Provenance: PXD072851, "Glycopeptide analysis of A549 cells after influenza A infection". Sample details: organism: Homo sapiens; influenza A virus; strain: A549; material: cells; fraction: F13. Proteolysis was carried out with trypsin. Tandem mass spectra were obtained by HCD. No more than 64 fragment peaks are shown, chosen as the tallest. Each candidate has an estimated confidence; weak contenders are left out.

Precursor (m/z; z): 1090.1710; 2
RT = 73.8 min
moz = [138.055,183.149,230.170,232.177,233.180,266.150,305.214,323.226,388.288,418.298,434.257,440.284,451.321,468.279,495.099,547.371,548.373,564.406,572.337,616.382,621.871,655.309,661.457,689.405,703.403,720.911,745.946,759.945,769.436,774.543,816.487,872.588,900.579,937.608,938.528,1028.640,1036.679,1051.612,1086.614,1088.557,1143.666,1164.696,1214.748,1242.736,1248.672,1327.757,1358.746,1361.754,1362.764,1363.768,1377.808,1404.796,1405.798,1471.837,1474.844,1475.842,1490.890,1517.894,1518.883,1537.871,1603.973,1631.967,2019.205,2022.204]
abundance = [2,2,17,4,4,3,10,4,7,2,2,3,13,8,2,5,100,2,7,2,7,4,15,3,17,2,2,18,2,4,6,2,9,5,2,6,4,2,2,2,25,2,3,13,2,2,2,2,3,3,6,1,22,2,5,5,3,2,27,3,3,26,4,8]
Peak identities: 451.321 is y1 +K[+304.2071], 548.373 is y2 +P, 661.457 is y3 +L, 774.543 is y4 +L, 937.608 is y5 +Y, 1036.679 is y6 +V, 468.279 is b1 +[+304.2071]-Y, 900.579 is b2 +K[+304.2071], 1028.640 is b3 +Q, 1143.666 is b4 +D, 1242.736 is b5 +V, 621.871 is b5++, 1405.798 is b6 +Y, 703.403 is b6++, 1518.883 is b7 +L, 759.945 is b7++, 1631.967 is b8 +L, 816.487 is b8++, 440.284 is a1, 872.588 is a2, 1214.748 is a5, 1377.808 is a6, 1490.890 is a7, 1603.973 is a8, 305.214 is cleaved tag
Peptide call: [+304.2071]-YK[+304.2071]QDVYLLPK[+304.2071], firm
PTMs: a TMTpro tag on the N-terminus, a TMTpro tag on K2 and a TMTpro tag on K10
Elemental formula: C85[13C]21H170N16[15N]6O25
Monoisotopic mass: 2178.3234 Da
Precursor error: +1.9 ppm
Matched intensity: 73%
Bonds covered: 9 of 9
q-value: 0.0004